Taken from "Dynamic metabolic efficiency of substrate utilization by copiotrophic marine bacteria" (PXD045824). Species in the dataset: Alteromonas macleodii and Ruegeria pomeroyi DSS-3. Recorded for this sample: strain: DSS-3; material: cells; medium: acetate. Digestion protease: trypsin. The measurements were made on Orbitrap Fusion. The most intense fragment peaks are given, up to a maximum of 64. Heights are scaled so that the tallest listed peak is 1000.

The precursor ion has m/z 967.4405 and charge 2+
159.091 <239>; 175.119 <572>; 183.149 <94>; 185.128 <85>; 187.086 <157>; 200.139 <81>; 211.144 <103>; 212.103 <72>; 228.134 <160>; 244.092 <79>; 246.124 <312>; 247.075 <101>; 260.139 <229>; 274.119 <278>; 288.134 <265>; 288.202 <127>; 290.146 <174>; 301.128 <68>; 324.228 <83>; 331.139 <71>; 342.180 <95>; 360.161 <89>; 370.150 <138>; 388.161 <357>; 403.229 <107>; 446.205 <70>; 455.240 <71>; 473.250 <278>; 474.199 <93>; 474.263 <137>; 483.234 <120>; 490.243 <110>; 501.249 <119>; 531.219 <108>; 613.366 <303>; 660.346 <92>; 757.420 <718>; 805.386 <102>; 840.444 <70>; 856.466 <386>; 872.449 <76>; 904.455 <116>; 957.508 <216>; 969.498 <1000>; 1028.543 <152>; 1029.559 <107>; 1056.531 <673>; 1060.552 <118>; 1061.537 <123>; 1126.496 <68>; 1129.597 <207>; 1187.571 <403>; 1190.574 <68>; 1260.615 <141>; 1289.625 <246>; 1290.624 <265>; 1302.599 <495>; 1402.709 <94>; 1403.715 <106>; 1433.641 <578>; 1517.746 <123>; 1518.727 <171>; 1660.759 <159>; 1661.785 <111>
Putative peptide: SWGGIMDMSPDGSPIIDR, probability 0.99
Mods: none; Molecular formula: C82H128N22O28S2; Calculated monoisotopic mass: 1932.8710 Da; Intensity explained: 62%; Source protein: Sarcosine oxidase subunit beta (SPO1744, Q5LSM3); Protein positions: 333-350; Species: Ruegeria pomeroyi; Observed mass: 1932.866 Da; Order not shown by the fragments: S1-W2, G12-S13, P14-I15
Assignments: Imm-W 159.091, y1 175.119, int PI-28 183.149, int PI 211.144, int GGI 228.134, a2 246.124, int MD 247.075, b2 274.119, y2 290.146, int WGG 301.128, int PII 324.228, b3 331.139, int IMD 360.161, b4-18 370.150, b4 388.161, y3 403.229, a5 473.250, b5-18 483.234, b5 501.249, y5 613.366, y7 757.420, y8 872.449, y9 969.498, y10 1056.531, y11 1187.571, y12 1302.599, y13 1433.641, y16 1660.759